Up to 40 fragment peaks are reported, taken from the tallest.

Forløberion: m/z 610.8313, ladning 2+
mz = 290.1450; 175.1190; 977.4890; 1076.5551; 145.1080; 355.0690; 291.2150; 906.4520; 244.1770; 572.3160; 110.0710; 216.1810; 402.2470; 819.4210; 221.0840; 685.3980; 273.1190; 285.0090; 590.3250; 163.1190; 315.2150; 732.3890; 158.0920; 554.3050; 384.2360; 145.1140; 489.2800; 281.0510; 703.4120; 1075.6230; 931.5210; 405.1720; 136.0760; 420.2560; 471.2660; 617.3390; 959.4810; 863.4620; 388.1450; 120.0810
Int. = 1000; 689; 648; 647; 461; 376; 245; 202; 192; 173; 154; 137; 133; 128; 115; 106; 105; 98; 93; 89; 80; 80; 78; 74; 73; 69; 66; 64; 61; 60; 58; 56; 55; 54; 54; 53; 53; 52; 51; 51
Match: [iTRAQ4plex]-VASSTLLDDR - very high
Mods: an iTRAQ 4-plex tag on the N-terminus; Theoretical neutral mass: 1219.6530 Da; Bond coverage: 9 of 9; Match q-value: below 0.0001; Protein: General vesicular transport factor p115 (Uso1, Q9Z1Z0); Residues: 30-39; Organism: Mus musculus; Measured neutral mass: 1219.648 Da; Stretches of unproven order: none
Annotation: 145.1080: intact tag, 158.0920: y1-NH3, 175.1190: y1, 216.1810: a1, 244.1770: b1, 273.1190: y2-NH3, 290.1450: y2, 315.2150: b2, 384.2360: b3-H2O, 388.1450: y3-NH3, 402.2470: b3, 405.1720: y3, 471.2660: b4-H2O, 489.2800: b4, 572.3160: b5-H2O, 590.3250: b5, 685.3980: b6-H2O, 703.4120: b6, 732.3890: y6, 819.4210: y7, 906.4520: y8, 931.5210: b8, 959.4810: y9-H2O, 977.4890: y9

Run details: Source organism: Mus musculus. The sample: material: sperm; itraq mix: Cmtm4 knockout and wild type. Enzymatic digestion was performed using trypsin. MS used: Q Exactive.